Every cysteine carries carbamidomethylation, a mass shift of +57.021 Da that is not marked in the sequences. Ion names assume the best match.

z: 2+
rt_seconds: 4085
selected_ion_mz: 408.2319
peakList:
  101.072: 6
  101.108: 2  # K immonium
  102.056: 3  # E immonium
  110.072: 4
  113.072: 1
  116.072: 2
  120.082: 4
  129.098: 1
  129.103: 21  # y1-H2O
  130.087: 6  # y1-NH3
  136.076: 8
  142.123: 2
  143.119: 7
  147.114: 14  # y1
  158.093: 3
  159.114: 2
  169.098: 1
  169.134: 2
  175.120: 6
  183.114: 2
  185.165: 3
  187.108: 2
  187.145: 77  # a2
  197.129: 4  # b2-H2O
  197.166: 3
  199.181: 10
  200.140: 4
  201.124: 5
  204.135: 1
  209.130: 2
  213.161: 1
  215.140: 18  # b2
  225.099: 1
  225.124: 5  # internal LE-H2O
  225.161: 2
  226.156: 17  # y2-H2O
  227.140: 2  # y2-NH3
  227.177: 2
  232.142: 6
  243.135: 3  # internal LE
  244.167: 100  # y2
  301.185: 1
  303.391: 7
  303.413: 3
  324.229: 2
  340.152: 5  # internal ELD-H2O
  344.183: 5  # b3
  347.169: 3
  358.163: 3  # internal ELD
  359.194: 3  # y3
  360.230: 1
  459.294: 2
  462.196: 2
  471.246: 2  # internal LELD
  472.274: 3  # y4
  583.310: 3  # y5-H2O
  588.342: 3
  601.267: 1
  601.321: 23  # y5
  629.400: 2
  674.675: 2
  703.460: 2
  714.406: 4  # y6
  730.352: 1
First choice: TLELDPK, very high
Mods: none; Formula: C36H62N8O13; Calculated mass: 814.4436 Da; Precursor mass error: +6.9 ppm; Cleavages seen: 6 of 6; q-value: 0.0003; Organism: Drosophila melanogaster; Neutral mass: 814.449 Da; Residues whose order the peaks leave open: none

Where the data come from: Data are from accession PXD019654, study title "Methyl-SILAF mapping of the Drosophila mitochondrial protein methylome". Source species: Drosophila melanogaster. Proteins were subjected to digestion with trypsin. Method used for fragmentation: HCD.